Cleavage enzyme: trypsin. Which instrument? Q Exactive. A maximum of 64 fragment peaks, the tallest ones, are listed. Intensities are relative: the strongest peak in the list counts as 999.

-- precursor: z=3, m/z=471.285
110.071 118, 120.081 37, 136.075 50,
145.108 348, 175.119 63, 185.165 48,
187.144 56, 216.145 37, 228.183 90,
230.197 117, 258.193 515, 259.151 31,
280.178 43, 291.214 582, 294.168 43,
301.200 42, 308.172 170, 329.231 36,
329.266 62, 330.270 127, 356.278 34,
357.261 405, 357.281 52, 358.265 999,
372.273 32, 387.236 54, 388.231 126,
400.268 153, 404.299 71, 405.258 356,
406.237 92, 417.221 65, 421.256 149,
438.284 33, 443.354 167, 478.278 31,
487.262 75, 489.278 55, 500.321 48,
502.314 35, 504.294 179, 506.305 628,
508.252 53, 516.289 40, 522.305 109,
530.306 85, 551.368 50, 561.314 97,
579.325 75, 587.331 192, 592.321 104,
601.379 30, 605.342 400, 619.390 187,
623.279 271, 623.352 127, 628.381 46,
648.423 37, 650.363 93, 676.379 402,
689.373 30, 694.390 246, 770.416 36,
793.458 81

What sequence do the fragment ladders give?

The precursor has m/z 471.285 and charge 3+, which gives a neutral mass of 1410.833 Da.

y-ion series, C-terminus onward, starting at 19.018 (water plus a proton):
y1 291.214: +272.196 = K(+144.10)
y2 405.258: +114.044 = N
y3 506.305: +101.047 = T
y4 619.390: +113.085 = L/I
From: last y ion; to: whole peptide (MH+); difference: 792.45 = an unresolved gap

Series: b; read from: N-terminus; start: a proton (1.007):
b1 308.172: +307.165 = Y with the terminal +144.10
b2 421.256: +113.084 = L/I
b3 522.305: +101.049 = T
b4 623.352: +101.047 = T
b5 694.390: +71.038 = A
b6 793.458: +99.068 = V

With a calculated mass of 1410.833 Da, (itraq4)-YLTTAVITNK(itraq4) is the matched peptide. Note that the steps do not separate L from I.

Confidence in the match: 0.99
Fragment annotation: immonium Y = 136.075, cleaved tag = 145.108, a1 = 280.178, y1 = 291.214, b1 = 308.172, y2-NH3 = 388.231, y2 = 405.258, b2 = 421.256, y3-NH3 = 489.278, b3-H2O = 504.294, y3 = 506.305, b3 = 522.305, y4-H2O = 601.379, b4-H2O = 605.342, y4 = 619.390, b4 = 623.352, b5-H2O = 676.379, b5 = 694.390, b6 = 793.458